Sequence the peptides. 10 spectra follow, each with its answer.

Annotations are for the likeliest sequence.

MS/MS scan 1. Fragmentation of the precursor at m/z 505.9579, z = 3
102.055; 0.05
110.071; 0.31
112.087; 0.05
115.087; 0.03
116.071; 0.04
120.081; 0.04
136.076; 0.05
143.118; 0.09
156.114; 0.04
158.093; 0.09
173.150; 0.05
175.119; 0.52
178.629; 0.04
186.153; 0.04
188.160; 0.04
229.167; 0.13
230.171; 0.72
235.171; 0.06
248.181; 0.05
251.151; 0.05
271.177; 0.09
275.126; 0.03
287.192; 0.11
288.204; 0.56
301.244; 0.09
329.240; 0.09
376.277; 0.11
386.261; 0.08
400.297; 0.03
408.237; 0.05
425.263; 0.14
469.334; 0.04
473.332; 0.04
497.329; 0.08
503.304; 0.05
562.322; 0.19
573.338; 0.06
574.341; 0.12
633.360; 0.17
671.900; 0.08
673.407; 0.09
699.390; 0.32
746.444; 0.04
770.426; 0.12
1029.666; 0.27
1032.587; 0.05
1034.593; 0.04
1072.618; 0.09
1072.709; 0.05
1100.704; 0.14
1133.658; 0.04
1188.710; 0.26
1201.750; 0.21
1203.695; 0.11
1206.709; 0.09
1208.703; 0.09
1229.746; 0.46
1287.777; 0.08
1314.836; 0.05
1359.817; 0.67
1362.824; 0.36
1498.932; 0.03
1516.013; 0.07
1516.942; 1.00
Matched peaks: 175.119 (y1); 288.204 (y2); 425.263 (y3); 562.322 (y4); 633.360 (y5); 746.444 (y6); 287.192 (b1); 497.329 (b3); 699.390 (b5); 770.426 (b6); 158.093 (y1-NH3); 271.177 (y2-NH3); 408.237 (y3-NH3); 469.334 (a3); 110.071 (Imm-H); 112.087 (Imm-R-NH3); 230.171 (intact tag)
Top hit: (tmt)-GPISDALAHHLR
Confidence: 0.99
Not ruled out: none close
Modified residues: a TMT 6/10/11-plex tag on the N-terminus; Chemical formula: C64[13C]4H111N20[15N]O18

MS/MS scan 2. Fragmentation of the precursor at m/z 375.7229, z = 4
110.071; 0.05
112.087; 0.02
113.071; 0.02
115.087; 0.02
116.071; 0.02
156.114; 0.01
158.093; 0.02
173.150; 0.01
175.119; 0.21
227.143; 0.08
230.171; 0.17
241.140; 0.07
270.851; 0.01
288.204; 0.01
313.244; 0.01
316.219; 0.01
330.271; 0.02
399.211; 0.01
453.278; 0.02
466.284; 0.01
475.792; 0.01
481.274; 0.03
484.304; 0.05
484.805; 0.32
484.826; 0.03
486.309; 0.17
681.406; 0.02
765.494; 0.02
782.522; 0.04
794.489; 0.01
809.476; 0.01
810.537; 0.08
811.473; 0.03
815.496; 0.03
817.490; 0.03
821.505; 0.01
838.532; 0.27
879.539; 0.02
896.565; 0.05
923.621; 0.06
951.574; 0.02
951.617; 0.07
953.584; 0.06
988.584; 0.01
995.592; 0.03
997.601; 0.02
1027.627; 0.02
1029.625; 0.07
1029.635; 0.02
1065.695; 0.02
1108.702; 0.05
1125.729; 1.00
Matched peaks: 175.119 (y1); 399.211 (y3); 466.284 (b4^2); 988.584 (b5); 158.093 (y1-NH3); 110.071 (Imm-H); 112.087 (Imm-R-NH3); 230.171 (intact tag)
Top hit: (tmt)-K(tmt)QESGISHR
Confidence: 0.90
Not ruled out: none close
Modified residues: a TMT 6/10/11-plex tag on the N-terminus and a TMT 6/10/11-plex tag on K1; Chemical formula: C58[13C]8H112N18[15N]2O19

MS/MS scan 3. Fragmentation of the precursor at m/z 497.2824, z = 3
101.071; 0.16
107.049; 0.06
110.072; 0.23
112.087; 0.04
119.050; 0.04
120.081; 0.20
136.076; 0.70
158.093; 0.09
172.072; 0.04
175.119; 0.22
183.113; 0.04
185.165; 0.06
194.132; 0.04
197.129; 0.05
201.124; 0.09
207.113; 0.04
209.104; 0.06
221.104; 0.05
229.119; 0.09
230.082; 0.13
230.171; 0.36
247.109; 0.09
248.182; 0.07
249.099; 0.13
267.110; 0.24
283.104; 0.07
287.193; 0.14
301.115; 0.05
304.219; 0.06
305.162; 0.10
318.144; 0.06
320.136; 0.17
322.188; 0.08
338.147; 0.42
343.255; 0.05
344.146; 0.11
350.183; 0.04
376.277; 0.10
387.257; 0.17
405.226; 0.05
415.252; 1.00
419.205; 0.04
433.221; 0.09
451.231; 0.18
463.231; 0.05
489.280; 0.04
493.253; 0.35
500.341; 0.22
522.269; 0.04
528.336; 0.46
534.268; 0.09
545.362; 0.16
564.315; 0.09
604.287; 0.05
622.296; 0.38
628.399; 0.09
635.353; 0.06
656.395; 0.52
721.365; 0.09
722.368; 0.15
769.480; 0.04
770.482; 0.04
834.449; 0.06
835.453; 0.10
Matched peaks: 175.119 (y1); 322.188 (y2); 493.253 (y4); 622.296 (y5); 721.365 (y6); 834.449 (y7); 287.193 (b1); 415.252 (b2); 528.336 (b3); 656.395 (b4); 769.480 (b5); 158.093 (y1-NH3); 305.162 (y2-NH3); 419.205 (y3-NH3); 604.287 (y5-H2O); 387.257 (a2); 500.341 (a3); 628.399 (a4); 172.072 (int GN); 201.124 (int VE-CO); 229.119 (int VE); 283.104 (int EGN-H2O); 301.115 (int EGN); 101.071 (Imm-Q); 112.087 (Imm-R-NH3); 120.081 (Imm-F); 230.171 (intact tag)
Top hit: (tmt)-GQLQLVEGNFR
Confidence: 0.99
Not ruled out: none close
Modified residues: a TMT 6/10/11-plex tag on the N-terminus; Chemical formula: C63[13C]4H109N18[15N]O19

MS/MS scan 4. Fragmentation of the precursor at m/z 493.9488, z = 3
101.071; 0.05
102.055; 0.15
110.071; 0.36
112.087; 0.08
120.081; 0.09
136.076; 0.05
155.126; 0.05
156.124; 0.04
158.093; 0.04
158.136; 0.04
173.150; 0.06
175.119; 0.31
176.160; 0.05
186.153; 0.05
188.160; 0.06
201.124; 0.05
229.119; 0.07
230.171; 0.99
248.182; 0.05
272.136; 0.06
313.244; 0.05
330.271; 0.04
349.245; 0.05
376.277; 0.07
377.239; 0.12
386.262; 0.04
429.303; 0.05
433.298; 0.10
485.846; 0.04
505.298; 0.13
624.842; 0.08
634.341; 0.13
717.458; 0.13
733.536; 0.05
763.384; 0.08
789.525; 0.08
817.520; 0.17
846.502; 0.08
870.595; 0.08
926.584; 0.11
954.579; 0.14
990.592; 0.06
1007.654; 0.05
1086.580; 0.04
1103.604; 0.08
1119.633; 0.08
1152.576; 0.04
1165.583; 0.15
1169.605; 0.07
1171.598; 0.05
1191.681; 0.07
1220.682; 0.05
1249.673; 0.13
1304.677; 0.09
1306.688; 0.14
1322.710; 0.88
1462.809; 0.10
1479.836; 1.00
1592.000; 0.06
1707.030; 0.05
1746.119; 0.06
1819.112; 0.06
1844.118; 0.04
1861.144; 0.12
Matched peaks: 175.119 (y1); 717.458 (y4); 846.502 (y5); 1103.604 (y7); 377.239 (b1); 505.298 (b2); 634.341 (b3); 763.384 (b4); 1191.681 (b6); 158.093 (y1-NH3); 272.136 (y2-NH3); 1086.580 (y7-NH3); 349.245 (a1); 1479.836 (prec); 101.071 (Imm-Q); 102.055 (Imm-E); 112.087 (Imm-R-NH3); 120.081 (Imm-F); 230.171 (intact tag)
Top hit: (tmt)-FQEEAK(tmt)NR
Confidence: 0.99
Not ruled out: none close
Modified residues: a TMT 6/10/11-plex tag on the N-terminus and a TMT 6/10/11-plex tag on K6; Chemical formula: C59[13C]8H108N16[15N]2O19

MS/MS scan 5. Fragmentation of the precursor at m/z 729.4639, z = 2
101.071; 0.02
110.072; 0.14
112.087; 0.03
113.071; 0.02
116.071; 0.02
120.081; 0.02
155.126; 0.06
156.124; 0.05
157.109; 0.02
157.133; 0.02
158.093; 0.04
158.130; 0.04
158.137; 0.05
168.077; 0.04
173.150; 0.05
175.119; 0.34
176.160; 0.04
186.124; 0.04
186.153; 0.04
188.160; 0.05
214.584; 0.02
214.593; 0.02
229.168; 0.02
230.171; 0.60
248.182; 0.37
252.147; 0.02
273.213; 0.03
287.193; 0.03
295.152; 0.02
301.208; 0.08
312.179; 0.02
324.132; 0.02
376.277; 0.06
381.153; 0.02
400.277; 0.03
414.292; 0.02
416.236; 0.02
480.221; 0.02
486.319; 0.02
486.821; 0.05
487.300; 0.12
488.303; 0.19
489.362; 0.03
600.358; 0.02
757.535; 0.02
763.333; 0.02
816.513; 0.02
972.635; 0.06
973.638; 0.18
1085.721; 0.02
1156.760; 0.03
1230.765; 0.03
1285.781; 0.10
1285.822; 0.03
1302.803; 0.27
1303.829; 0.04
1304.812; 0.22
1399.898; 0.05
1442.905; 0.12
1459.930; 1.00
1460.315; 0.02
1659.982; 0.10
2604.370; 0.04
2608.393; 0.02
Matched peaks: 175.119 (y1); 487.300 (y4); 287.193 (b1); 400.277 (b2); 757.535 (b3); 486.319 (b5^2); 157.109 (y1-H2O); 158.093 (y1-NH3); 101.071 (Imm-Q); 112.087 (Imm-R-NH3); 230.171 (intact tag)
Top hit: (tmt)-GLK(tmt)VDLAQR
Confidence: 0.90
Not ruled out: none close
Modified residues: a TMT 6/10/11-plex tag on the N-terminus and a TMT 6/10/11-plex tag on K3; Chemical formula: C59[13C]8H118N16[15N]2O17

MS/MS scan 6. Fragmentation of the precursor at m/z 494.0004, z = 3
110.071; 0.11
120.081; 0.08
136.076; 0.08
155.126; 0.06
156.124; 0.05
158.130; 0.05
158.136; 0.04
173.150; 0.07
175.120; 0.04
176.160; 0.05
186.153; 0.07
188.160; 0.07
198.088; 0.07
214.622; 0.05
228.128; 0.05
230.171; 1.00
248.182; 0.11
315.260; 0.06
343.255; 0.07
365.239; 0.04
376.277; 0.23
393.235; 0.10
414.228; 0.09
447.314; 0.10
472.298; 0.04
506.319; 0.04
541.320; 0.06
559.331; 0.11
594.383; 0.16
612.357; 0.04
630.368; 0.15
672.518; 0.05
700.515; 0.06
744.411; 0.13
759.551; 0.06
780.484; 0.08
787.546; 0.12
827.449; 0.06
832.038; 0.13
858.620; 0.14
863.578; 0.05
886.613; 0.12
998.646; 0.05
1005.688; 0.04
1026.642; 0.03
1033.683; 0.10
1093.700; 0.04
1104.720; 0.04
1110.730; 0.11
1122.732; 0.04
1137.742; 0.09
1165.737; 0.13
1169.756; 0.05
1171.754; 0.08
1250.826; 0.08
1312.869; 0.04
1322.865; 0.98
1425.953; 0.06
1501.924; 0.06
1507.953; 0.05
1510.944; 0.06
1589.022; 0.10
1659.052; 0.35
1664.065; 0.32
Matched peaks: 376.277 (y1); 447.314 (y2); 594.383 (y3); 780.484 (y5); 1137.742 (y6); 343.255 (b1); 700.515 (b2); 787.546 (b3); 886.613 (b4); 1033.683 (b5); 1104.720 (b6); 315.260 (a1); 672.518 (a2); 759.551 (a3); 858.620 (a4); 1005.688 (a5); 120.081 (Imm-F); 230.171 (intact tag)
Top hit: (tmt)-LK(tmt)SVFAK(tmt)
Confidence: 0.99
Not ruled out: none close
Modified residues: a TMT 6/10/11-plex tag on the N-terminus, a TMT 6/10/11-plex tag on K2 and a TMT 6/10/11-plex tag on K7; Chemical formula: C62[13C]12H125N12[15N]3O15

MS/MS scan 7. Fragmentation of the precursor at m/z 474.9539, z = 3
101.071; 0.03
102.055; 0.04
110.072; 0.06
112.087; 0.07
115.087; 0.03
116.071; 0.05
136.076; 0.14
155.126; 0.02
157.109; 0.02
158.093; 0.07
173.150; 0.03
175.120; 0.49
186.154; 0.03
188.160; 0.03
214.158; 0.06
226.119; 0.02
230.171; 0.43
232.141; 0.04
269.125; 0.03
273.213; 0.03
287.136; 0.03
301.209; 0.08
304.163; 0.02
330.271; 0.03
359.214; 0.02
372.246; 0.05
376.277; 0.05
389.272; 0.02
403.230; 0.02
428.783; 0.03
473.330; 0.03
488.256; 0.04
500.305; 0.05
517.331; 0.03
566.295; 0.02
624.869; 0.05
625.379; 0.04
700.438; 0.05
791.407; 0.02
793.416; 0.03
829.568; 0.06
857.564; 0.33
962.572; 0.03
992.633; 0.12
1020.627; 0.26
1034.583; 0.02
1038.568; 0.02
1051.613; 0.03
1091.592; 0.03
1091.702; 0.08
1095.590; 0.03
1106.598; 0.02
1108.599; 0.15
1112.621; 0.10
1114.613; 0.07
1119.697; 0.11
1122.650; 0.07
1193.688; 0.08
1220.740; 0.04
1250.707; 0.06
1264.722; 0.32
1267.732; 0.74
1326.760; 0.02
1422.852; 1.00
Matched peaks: 175.120 (y1); 304.163 (y2); 403.230 (y3); 566.295 (y4); 1051.613 (y6); 1122.650 (y7); 301.209 (b1); 372.246 (b2); 500.305 (b3); 857.564 (b4); 1020.627 (b5); 1119.697 (b6); 624.869 (b7^2); 157.109 (y1-H2O); 158.093 (y1-NH3); 287.136 (y2-NH3); 1034.583 (y6-NH3); 273.213 (a1); 829.568 (a4); 992.633 (a5); 1091.702 (a6); 1422.852 (prec); 101.071 (Imm-Q); 102.055 (Imm-E); 112.087 (Imm-R-NH3); 136.076 (Imm-Y); 230.171 (intact tag)
Top hit: (tmt)-AAQK(tmt)YVER
Confidence: 0.99
Not ruled out: none close
Modified residues: a TMT 6/10/11-plex tag on the N-terminus and a TMT 6/10/11-plex tag on K4; Chemical formula: C58[13C]8H109N15[15N]2O17

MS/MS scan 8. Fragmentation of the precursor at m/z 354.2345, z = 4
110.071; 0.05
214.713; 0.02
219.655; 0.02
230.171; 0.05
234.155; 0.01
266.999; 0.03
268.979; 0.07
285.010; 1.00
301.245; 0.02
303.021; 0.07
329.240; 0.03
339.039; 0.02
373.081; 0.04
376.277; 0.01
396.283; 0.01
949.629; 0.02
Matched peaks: 376.277 (y1); 329.240 (b1); 301.245 (a1); 110.071 (Imm-H); 230.171 (intact tag)
Top hit: (tmt)-VHGTGK(tmt)K(tmt)
Confidence: 0.90
Not ruled out: none close
Modified residues: a TMT 6/10/11-plex tag on the N-terminus, a TMT 6/10/11-plex tag on K6 and a TMT 6/10/11-plex tag on K7; Chemical formula: C55[13C]12H115N14[15N]3O15

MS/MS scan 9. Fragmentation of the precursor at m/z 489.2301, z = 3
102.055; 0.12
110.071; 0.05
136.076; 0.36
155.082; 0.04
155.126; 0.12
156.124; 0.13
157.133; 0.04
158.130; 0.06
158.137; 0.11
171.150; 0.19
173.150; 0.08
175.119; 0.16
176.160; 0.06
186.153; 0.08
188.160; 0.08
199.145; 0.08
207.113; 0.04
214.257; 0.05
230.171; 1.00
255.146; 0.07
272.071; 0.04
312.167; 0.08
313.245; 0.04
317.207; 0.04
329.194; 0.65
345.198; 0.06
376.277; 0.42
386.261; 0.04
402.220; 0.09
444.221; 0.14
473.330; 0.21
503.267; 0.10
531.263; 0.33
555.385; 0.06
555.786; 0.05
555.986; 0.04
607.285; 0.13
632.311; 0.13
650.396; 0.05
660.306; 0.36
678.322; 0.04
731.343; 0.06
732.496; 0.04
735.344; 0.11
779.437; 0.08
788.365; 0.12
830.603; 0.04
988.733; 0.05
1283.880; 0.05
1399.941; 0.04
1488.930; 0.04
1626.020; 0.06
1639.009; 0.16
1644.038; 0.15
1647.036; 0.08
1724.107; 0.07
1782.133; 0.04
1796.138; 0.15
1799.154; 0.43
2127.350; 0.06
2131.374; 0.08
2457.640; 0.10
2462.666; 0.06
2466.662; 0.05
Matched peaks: 175.119 (y1); 329.194 (y3); 444.221 (y4); 607.285 (y5); 678.322 (y6); 735.344 (y7); 345.198 (b1); 402.220 (b2); 531.263 (b3); 660.306 (b4); 731.343 (b5); 788.365 (b6); 255.146 (y2-NH3); 312.167 (y3-NH3); 317.207 (a1); 503.267 (a3); 632.311 (a4); 102.055 (Imm-E); 136.076 (Imm-Y); 230.171 (intact tag)
Top hit: (tmt)-DGEEAGAYDGPR
Confidence: 0.99
Not ruled out: none close
Modified residues: a TMT 6/10/11-plex tag on the N-terminus; Chemical formula: C58[13C]4H93N16[15N]O24

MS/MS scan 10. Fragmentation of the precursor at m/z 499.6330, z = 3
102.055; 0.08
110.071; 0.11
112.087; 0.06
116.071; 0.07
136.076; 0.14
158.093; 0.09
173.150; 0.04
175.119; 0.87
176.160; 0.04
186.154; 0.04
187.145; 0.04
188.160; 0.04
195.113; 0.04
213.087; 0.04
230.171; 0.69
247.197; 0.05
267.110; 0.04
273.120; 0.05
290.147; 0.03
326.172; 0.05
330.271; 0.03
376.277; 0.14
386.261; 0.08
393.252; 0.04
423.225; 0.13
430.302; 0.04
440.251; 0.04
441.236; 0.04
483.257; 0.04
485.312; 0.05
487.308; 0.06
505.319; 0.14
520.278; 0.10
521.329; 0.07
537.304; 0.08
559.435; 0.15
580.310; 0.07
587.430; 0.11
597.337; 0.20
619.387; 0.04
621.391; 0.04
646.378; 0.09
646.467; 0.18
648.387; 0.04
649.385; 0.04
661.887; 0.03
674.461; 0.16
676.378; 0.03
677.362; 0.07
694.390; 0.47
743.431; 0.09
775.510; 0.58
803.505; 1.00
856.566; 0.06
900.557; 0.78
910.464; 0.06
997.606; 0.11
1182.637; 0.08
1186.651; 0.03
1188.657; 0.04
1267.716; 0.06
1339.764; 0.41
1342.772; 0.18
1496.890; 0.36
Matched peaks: 175.119 (y1); 290.147 (y2); 597.337 (y5); 694.390 (y6); 910.464 (y8); 587.430 (b1); 674.461 (b2); 803.505 (b3); 900.557 (b4); 997.606 (b5); 661.887 (b8^2); 158.093 (y1-NH3); 273.120 (y2-NH3); 483.257 (y4-NH3); 580.310 (y5-NH3); 676.378 (y6-H2O); 677.362 (y6-NH3); 393.252 (b3-H2O^2); 559.435 (a1); 646.467 (a2); 775.510 (a3); 1496.890 (prec); 195.113 (int PP); 326.172 (int PLD); 423.225 (int PPLD); 520.278 (int PPPLD); 102.055 (Imm-E); 112.087 (Imm-R-NH3); 230.171 (intact tag)
Top hit: (tmt)-K(tmt)SEPPPLDR
Confidence: 0.99
Not ruled out: none close
Modified residues: a TMT 6/10/11-plex tag on the N-terminus and a TMT 6/10/11-plex tag on K1; Chemical formula: C61[13C]8H115N15[15N]2O19

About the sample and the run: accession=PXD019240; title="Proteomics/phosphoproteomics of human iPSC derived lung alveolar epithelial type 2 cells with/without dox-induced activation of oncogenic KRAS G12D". This one is from Homo sapiens. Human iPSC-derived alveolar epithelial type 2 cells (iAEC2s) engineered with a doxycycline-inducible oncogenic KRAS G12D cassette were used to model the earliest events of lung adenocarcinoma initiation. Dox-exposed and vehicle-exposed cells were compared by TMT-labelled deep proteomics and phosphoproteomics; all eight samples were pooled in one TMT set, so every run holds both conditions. Proteolysis: trypsin. Instrument of acquisition: Q Exactive HF-X. Fragment peaks have been charge-reduced to 1+ wherever their charge could be determined.